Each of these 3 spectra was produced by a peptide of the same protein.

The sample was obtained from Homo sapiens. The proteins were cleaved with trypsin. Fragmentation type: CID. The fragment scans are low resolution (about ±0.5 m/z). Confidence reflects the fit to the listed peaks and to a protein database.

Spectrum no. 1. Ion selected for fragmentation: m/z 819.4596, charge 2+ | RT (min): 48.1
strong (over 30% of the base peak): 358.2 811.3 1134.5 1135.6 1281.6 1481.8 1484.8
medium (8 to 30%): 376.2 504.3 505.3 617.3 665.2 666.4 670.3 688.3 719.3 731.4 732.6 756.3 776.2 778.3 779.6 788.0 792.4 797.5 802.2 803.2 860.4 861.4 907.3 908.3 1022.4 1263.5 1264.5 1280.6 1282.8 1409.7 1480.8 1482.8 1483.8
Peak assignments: y1 +K(tmt) = 376.2; y2 +Q = 504.3; y3 +L = 617.3; y4 +N = 731.4; y5 +E = 860.4; y8 +FC(cam)I = 1280.6; b2 +(tmt)-QF = 505.3; b3 +C(cam) = 665.2; b4 +I = 778.3; b5 +E = 907.3; b7 +NL = 1134.5; y8-17 = 1263.5; b1 or y1-18 = 358.2; prec-17^2+ = 811.3; y8-17 13C = 1264.5
Interpretation: (tmt)-QFC(cam)IENLQK(tmt)
Probability correct: 99%

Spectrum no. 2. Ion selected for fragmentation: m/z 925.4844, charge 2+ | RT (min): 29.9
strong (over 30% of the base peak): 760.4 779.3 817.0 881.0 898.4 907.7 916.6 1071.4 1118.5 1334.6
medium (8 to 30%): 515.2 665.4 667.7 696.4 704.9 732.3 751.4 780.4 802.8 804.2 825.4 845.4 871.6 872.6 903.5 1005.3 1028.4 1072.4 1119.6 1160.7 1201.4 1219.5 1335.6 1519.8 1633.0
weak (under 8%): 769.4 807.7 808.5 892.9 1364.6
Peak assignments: y7 = 732.3; y8 +L = 845.4; y10 +PE = 1071.4; b4 = 665.4; b5 +N = 779.3; b7 +PE = 1005.3; b8 +L = 1118.5; b9 +T = 1219.5; b10 +D = 1334.6; b10^2+ = 667.7; b11^2+ +G = 696.4; b12 +Q = 1519.8; b12^2+ = 760.4; b13^2+ +I = 817.0; b14^2+ +Q = 881.0; b13-18^2+ = 807.7; a5 or b12-18^2+ = 751.4; prec-18^2+ = 916.6; b5 13C = 780.4; y10 13C = 1072.4; b8 13C = 1119.6; b10 13C = 1335.6
Interpretation: (tmt)-IHNANPELTDGQIQA
Probability correct: 99%

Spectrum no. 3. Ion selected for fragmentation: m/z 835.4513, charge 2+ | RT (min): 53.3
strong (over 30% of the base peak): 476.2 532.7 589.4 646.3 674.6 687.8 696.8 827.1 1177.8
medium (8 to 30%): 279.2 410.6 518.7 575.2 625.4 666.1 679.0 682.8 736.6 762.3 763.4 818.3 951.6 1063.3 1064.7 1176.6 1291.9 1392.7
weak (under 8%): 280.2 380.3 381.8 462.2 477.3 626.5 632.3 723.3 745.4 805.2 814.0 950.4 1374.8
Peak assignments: y2 +PY = 279.2; y3 +T = 380.3; b4 = 625.4; b5 +H = 762.3; b7 +GM = 950.4; b8 +L = 1063.3; b8^2+ = 532.7; b9 +I = 1176.6; b10^2+ +N = 646.3; b11^2+ +T = 696.8; b5-17 = 745.4; b11-17 = 1374.8; y4-18 or b7^2+ = 476.2
Interpretation: (tmt)-QGPLHGMLINTPY
Probability correct: 99%

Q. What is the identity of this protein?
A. Acetyl-CoA carboxylase 1 (ACACA, Q13085).